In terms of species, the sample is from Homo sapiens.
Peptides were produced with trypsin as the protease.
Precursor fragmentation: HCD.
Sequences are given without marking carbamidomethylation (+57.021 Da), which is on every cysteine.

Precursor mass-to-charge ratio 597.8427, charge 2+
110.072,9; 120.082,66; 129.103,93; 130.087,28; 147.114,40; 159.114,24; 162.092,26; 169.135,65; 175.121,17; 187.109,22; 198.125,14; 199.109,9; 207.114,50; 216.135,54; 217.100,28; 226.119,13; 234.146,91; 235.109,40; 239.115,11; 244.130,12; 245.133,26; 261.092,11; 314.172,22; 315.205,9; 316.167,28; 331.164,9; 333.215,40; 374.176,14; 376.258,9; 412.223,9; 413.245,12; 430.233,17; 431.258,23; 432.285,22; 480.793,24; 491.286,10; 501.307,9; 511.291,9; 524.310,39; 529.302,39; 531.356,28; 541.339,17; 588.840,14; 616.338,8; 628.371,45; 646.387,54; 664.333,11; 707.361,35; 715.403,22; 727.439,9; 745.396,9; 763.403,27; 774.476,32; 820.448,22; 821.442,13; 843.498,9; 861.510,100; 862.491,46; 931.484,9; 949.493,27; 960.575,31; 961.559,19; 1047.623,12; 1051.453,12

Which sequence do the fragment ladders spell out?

Precursor m/z = 597.8427, charge = 2+, neutral mass = 1193.671 Da.

Starting from water plus a proton (19.018), the y series reads from the C-terminus:
y1 147.114: +128.096 = K
y2 234.146: +87.032 = S
y3 333.215: +99.069 = V
y4 432.285: +99.070 = V
y5 531.356: +99.071 = V
y6 646.387: +115.031 = D
y7 774.476: +128.089 = K
y8 861.510: +87.034 = S
y9 960.575: +99.065 = V
The whole peptide (MH+) lies 234.10 above the last y ion, matching a gap that could be A + Y, or F + S, or H + P

b series | from N-terminus | start H+ (1.007):
b2 235.109: +234.102 = a gap that could be A + Y, or F + S, or H + P
b(n) 664.333: +429.224 = a stretch of undetermined residues
b(n) 763.403: +99.070 = V

Result: (234.102 Da)VSKDVVVSK, incomplete where a mass is shown.

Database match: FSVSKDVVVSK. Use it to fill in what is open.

234.102 = FS (calculated 234.100)
The whole peptide comes to 1193.666 Da, against 1193.671 measured.

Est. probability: 99%
Marked peaks:
147.114,y1
234.146,y2
333.215,y3
432.285,y4
531.356,y5
646.387,y6
774.476,y7
861.510,y8
431.258,y8^2
960.575,y9
480.793,y9^2
524.310,y10^2
235.109,b2
664.333,b6
763.403,b7
129.103,y1-H2O
130.087,y1-NH3
216.135,y2-H2O
315.205,y3-H2O
628.371,y6-H2O
843.498,y8-H2O
217.100,b2-H2O
316.167,b3-H2O
745.396,b7-H2O
207.114,a2
588.840,p-H2O^2
159.114,internal-SV-CO
187.109,internal-SV
244.130,internal-KD
314.172,internal-DVV
331.164,internal-SKD
413.245,internal-DVVV
430.233,internal-VSKD
120.082,imm. F